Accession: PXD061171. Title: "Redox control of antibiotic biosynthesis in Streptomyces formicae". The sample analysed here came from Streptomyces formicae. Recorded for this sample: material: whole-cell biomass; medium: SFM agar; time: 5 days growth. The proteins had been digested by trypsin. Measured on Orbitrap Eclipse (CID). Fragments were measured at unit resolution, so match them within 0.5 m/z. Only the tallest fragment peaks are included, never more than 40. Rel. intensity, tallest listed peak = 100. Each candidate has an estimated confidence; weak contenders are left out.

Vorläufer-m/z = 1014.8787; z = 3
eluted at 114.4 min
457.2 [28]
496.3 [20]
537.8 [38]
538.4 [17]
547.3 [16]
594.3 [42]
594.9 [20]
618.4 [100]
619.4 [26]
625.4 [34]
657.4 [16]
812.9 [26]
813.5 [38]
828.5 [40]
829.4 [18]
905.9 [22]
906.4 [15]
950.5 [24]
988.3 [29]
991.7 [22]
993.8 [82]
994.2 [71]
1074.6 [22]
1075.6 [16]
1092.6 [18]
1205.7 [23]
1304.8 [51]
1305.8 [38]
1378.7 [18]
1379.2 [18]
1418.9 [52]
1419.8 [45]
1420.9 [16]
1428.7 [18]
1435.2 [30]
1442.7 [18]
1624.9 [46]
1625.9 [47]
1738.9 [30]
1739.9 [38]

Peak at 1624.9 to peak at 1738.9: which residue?
They sit 114.0 apart, and that matches asparagine (N) (residue mass 114.0).

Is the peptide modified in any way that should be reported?
Yes, as follows: a TMTpro tag on the N-terminus and oxidation on M18.

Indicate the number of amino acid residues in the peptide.
The peptide is 25 residues long.

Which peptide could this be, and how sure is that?
(+304.21)-ANGAPLYTLVNPVDDALM(+15.99)EITHVLR
P(correct): 0.99

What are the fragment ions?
{"y5": 625.4, "y11(2+)": 657.4, "y12": 1428.7, "y14": 1624.9, "y14(2+)": 812.9, "y15": 1738.9, "b3": 547.3, "b4": 618.4, "b6": 828.5, "b7": 991.7, "b7(2+)": 496.3, "b8": 1092.6, "b9": 1205.7, "b10": 1304.8, "b11": 1418.9, "b23(2+)": 1378.7, "b24(2+)": 1435.2, "b8-H2O": 1074.6, "b4+i": 619.4, "b6+i": 829.4, "b10+i": 1305.8, "b11+i": 1419.8, "y14+i": 1625.9, "y15+i": 1739.9}

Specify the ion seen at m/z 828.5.
The annotation at m/z 828.5 is b6, which stands for the first 6 residues (ANGAPL), charge 1+.

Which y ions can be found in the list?
y5, y11, y12, y14 and y15.